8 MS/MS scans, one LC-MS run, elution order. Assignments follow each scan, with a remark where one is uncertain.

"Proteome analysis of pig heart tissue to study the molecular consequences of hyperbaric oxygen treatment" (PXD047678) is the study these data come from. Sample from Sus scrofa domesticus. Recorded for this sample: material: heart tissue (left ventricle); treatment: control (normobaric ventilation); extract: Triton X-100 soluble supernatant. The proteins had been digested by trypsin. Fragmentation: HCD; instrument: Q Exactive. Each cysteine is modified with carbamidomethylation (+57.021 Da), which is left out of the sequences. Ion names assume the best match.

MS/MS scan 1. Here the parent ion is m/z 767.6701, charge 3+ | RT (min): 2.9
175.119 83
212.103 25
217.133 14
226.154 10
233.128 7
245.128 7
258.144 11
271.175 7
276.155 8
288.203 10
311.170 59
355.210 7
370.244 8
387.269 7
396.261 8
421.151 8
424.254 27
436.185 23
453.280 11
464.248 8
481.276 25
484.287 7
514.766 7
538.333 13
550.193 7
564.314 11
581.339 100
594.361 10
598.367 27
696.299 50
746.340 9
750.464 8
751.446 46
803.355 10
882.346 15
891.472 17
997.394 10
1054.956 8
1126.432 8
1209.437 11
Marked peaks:
  276.155 y2 +EK
  436.185 y3 +C
  696.299 y5 +PY
  997.394 y8 +DGE
  1126.432 y9 +E
  226.154 b2 +KP
  891.472 b8
  514.766 b9^2+ +H
  803.355 b14^2+
  258.144 y2-18
  355.210 b3-18
  746.340 precursor-64^3+
  421.151 internal-PYC
  550.193 internal-EPYC
Peptide call: KPFGNSLFHM[Oxidation]EDGEPYCEK (probable)
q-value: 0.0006

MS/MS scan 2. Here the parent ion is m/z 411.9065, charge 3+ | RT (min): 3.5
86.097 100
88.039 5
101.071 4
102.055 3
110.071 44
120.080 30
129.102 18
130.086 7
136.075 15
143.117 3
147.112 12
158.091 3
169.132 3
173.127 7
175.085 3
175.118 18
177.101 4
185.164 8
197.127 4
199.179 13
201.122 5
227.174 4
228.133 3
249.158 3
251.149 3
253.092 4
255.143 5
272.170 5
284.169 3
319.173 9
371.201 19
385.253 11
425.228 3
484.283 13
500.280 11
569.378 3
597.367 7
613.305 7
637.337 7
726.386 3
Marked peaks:
  175.118 y1 +R
  272.170 y2 +P
  385.253 y3 +L
  500.280 y4 +D
  637.337 y5 +H
  319.173 y5^2+
  371.201 b3 +RVD
  484.283 b4 +I
  597.367 b5 +I
  425.228 b7^2+ +HD
  158.091 y1-17
  255.143 y2-17
  120.080 b2-17^2+
  177.101 b3-18^2+
  199.179 internal-II-28
  227.174 internal-II
  251.149 internal-IH
  253.092 internal-HD
  86.097 L/I immonium
  88.039 D immonium
  110.071 H immonium
Peptide call: RVDIIHDLPR (confident)
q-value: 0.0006

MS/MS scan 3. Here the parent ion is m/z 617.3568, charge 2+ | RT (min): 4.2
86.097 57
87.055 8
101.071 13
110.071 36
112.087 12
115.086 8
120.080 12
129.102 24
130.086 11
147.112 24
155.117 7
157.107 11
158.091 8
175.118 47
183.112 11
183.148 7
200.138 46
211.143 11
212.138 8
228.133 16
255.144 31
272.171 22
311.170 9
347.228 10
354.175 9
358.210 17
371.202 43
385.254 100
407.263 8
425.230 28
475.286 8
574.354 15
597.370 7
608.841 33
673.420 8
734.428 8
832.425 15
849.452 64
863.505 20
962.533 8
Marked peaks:
  175.118 y1 +R
  272.171 y2 +P
  385.254 y3 +L
  863.505 y7
  371.202 b3 +RVD
  597.370 b5 +II
  734.428 b6 +H
  849.452 b7 +D
  425.230 b7^2+
  962.533 b8 +L
  157.107 y1-18
  158.091 y1-17
  255.144 y2-17
  354.175 b3-17
  832.425 b7-17
  608.841 precursor-17^2+
  183.148 internal-LP-28
  211.143 internal-LP
  86.097 L/I immonium
  110.071 H immonium
  112.087 R-17 immonium
Peptide call: RVDIIHDLPR (confident)
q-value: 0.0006
Probable co-eluting peptide: NLM[Oxidation]NAVVQTVK (2+), giving y1 147.112, b2 228.133, y3 347.228, y4 475.286, y5 574.354, y6 673.420

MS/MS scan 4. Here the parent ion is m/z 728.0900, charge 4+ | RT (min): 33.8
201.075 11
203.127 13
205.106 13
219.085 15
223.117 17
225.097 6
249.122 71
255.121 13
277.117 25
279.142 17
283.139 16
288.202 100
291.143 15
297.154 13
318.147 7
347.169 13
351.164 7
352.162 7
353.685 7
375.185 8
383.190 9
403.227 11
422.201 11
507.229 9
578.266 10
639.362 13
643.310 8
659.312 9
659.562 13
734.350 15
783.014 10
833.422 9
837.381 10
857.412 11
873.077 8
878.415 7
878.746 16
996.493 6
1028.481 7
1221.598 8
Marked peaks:
  288.202 y2 +LR
  403.227 y3 +D
  639.362 y5 +HV
  643.310 y10^2+
  1028.481 y17^2+
  878.415 y23^3+
  277.117 b2 +FE
  1221.598 y10-64
  249.122 a2
  225.097 internal-SH
  283.139 internal-PGQ
  352.162 internal-HVD
  507.229 internal-PGQSH
  578.266 internal-PGQSHA
  878.746 y23^3+ M+1
Peptide call: FEPGQSHAGVVQYSHNQM[Oxidation]QEHVDLR (probable)
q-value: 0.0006

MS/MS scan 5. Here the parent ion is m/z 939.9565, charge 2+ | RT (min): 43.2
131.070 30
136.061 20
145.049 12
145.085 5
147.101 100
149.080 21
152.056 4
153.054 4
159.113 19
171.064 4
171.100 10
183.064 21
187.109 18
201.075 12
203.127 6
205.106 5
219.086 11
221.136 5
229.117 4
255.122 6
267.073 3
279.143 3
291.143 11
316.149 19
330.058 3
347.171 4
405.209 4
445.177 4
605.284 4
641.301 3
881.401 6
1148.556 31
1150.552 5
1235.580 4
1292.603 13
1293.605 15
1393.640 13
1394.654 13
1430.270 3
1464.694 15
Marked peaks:
  405.209 y3 +TER
  605.284 y5 +AE
  881.401 y7 +FE
  1148.556 y10 +PAV
  1235.580 y11 +S
  1292.603 y12 +G
  1393.640 y13 +T
  1464.694 y14 +A
  187.109 b2 +SV
  316.149 b3 +E
  159.113 a2
  1293.605 y12 M+1
  1394.654 y13 M+1
Peptide call: SVEVATGSPAVFEAETER (confident)
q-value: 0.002

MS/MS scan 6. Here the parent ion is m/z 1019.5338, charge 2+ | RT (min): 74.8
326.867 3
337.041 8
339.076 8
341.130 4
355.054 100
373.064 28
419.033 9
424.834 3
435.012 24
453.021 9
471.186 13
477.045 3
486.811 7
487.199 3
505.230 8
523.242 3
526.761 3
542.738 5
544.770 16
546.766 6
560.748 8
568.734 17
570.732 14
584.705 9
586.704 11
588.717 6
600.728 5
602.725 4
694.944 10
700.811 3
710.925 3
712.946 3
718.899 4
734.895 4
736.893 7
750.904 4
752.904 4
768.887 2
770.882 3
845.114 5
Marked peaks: no ion series assigned
Peptide call: no peptide assigned

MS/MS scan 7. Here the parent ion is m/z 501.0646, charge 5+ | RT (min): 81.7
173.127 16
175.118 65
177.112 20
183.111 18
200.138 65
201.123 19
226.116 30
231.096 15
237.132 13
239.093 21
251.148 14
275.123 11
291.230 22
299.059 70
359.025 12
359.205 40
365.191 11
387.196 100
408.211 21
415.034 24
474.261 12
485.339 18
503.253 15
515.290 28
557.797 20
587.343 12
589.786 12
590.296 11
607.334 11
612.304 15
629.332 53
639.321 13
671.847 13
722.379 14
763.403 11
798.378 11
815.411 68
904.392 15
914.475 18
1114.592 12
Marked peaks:
  175.118 y1 +R
  387.196 y3 +PD
  515.290 y4 +K
  629.332 y5 +N
  914.475 y7 +VW
  1114.592 y9 +SL
  557.797 y9^2+
  607.334 y10^2+ +V
  722.379 y12^2+ +TE
  365.191 b3 +NLH
  815.411 b7
  408.211 b7^2+
  612.304 y5-17
  798.378 b7-17
  200.138 a2
  173.127 internal-SL-28
  183.111 internal-SL-18
  201.123 internal-SL
  231.096 internal-TE
  237.132 internal-HV
  251.148 internal-LH
  275.123 internal-HH
Peptide call: NLHHVDVDKTEVSLVWNKPDR (confident)
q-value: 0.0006

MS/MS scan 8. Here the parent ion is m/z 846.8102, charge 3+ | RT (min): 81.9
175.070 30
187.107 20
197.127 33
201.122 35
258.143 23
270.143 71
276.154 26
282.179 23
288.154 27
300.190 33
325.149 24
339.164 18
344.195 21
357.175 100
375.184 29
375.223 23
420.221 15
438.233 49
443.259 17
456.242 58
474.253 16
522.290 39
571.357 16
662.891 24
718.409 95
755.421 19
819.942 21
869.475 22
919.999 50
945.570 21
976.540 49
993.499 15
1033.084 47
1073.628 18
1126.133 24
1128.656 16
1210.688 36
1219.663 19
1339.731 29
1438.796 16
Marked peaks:
  276.154 y2 +EK
  375.223 y3 +V
  522.290 y4 +F
  718.409 y6 +PV
  945.570 y8 +VK
  1073.628 y9 +Q
  1210.688 y10 +H
  1339.731 y11 +E
  1438.796 y12 +V
  755.421 y13^2+ +A
  819.942 y14^2+ +E
  869.475 y15^2+ +V
  919.999 y16^2+ +T
  976.540 y17^2+ +L
  1033.084 y18^2+ +I
  1126.133 y20^2+ +SV
  175.070 b2 +SS
  288.154 b3 +I
  375.184 b4 +S
  474.253 b5 +V
  258.143 y2-18
  270.143 b3-18
  357.175 b4-18
  456.242 b5-18
  187.107 internal-SV
  197.127 internal-PV
  201.122 internal-SI
  282.179 internal-ISV-18
  300.190 internal-ISV
  344.195 internal-PVF
Peptide call: SSISVILTVEAVEHQVKPVFVEK (confident)
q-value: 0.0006